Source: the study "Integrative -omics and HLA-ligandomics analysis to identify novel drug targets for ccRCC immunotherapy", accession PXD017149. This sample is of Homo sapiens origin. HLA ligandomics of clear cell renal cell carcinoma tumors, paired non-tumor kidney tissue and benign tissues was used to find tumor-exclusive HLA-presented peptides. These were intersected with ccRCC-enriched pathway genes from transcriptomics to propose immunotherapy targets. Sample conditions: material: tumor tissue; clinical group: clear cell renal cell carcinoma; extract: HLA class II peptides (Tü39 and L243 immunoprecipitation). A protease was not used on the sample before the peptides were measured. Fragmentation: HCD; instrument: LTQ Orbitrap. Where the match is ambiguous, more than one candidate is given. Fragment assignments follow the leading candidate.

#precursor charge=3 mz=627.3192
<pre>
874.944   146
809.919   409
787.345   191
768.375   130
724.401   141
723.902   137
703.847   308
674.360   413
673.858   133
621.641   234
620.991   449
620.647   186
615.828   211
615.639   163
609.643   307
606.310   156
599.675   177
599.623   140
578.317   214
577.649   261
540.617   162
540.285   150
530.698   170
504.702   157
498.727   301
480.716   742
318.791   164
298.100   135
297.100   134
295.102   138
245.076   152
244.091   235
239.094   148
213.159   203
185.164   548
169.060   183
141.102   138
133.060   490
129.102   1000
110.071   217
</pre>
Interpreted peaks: 133.060 y2 +GG, 213.159 b2 +VI, 674.360 b12++, 723.902 b13++ +V, 809.919 b15++ +GD, 244.091 y3-H2O, 185.164 a2, 621.641 precursor-NH3+++, 724.401 b13++ isotope
Possible peptides:
1) VIKEKYGKDATNVGDEGG: 90%
Calculated monoisotopic mass: 1878.9323 Da; Precursor error: +1.8 ppm; Explained intensity: 28%; Cleavages seen: 5 of 17; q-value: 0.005; Protein match: Alpha-enolase (ENO1, P06733); Residues: 195-212; Species: Homo sapiens; Precursor neutral mass: 1878.936 Da; Residues whose order the peaks leave open: V1-I2, K3-N12, G14-D15